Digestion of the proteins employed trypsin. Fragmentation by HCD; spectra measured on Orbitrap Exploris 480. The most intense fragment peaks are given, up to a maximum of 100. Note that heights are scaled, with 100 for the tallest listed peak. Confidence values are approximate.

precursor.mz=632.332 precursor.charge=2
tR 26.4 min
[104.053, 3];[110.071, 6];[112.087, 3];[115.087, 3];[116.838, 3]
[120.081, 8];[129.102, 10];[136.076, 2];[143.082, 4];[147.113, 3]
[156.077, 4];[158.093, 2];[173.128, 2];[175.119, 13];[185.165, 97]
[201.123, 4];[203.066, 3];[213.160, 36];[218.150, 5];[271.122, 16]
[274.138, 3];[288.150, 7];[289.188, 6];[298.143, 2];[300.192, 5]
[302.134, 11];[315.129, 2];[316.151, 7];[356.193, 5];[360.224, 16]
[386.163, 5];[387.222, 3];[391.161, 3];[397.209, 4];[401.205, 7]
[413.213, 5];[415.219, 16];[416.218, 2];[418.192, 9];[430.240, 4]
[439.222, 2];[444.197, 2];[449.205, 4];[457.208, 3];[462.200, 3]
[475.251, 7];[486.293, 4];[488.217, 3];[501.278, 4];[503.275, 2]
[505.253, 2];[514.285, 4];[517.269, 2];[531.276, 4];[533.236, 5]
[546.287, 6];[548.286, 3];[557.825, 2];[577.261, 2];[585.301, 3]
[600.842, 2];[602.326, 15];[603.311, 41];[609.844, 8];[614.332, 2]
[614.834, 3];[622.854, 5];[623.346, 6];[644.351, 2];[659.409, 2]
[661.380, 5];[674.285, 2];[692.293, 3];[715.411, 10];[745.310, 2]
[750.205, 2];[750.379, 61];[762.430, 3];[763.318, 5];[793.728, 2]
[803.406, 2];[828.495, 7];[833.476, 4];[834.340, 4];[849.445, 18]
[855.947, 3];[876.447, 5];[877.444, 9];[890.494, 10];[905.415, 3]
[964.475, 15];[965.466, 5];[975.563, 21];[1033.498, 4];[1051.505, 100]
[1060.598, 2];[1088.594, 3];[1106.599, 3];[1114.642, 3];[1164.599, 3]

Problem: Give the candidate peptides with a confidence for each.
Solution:
1. VISDVFGADAAAK (prob. 99%)

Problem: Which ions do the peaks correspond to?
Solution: 115.087 (internal-AA-CO) | 120.081 (imm. F) | 129.102 (y1-H2O) | 143.082 (internal-AA) | 147.113 (y1) | 185.165 (a2) | 201.123 (y2-NH3) | 203.066 (internal-SD) | 213.160 (b2) | 218.150 (y2) | 289.188 (y3) | 300.192 (b3) | 302.134 (internal-SDV) | 315.129 (internal-GADA) | 316.151 (internal-ISD) | 360.224 (y4) | 387.222 (a4) | 391.161 (internal-FGAD) | 397.209 (b4-H2O) | 415.219 (b4) | 416.218 (y9-H2O^2+) | 449.205 (internal-SDVF) | 475.251 (y5) | 486.293 (a5) | 514.285 (b5) | 546.287 (y6) | 585.301 (y7-H2O) | 603.311 (y7) | 750.379 (y8) | 849.445 (y9) | 964.475 (y10) | 1033.498 (y11-H2O) | 1051.505 (y11) | 1164.599 (y12)
Further peaks fit a co-eluting peptide: MRFLITAGPTR (2+, m/z 631.86): 175.119 (y1) | 288.150 (b2) | 430.240 (y4) | 501.278 (y5) | 602.326 (y6) | 715.411 (y7) | 762.430 (b6) | 828.495 (y8) | 833.476 (b7) | 890.494 (b8) | 975.563 (y9) | 1088.594 (b10)